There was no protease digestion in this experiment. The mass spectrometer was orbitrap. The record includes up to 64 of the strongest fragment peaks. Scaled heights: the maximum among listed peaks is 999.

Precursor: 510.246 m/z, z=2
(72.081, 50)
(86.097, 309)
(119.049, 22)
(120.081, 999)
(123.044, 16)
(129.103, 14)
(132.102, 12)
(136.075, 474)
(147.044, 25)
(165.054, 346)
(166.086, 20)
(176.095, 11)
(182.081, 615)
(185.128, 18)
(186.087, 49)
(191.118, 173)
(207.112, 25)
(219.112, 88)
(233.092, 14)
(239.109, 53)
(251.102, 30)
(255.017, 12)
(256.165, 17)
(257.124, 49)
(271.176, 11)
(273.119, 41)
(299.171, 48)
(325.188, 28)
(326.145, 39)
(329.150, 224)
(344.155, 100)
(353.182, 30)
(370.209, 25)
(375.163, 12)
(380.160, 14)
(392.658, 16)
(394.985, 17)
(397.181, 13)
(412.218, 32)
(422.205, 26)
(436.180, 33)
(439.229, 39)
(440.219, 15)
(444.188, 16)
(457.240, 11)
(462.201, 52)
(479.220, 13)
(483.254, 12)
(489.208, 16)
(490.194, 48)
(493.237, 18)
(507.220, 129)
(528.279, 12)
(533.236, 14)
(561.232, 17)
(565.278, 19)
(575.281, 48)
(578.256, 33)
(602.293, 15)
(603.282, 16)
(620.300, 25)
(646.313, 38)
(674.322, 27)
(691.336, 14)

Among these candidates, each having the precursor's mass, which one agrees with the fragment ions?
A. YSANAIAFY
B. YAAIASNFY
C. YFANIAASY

Answer: A (YSANAIAFY).

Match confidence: confident
Explained peaks: y1 +Y (182.081); y2 +F (329.150); b2 +YS (251.102); b4 +AN (436.180); b5 +A (507.220); b6 +I (620.300); b7 +A (691.336); b2-H2O (233.092); b5-H2O (489.208); b5-NH3 (490.194); b6-H2O (602.293); b6-NH3 (603.282); b7-NH3 (674.322); a5 (479.220); internal-AI (185.128); internal-AN (186.087); internal-AF-CO (191.118); internal-AF (219.112); internal-AIA (256.165); internal-ANA (257.124); internal-SAN (273.119); internal-NAI (299.171); internal-SANA (344.155); internal-ANAI (370.209); imm. L/I (86.097); imm. F (120.081); imm. Y (136.075)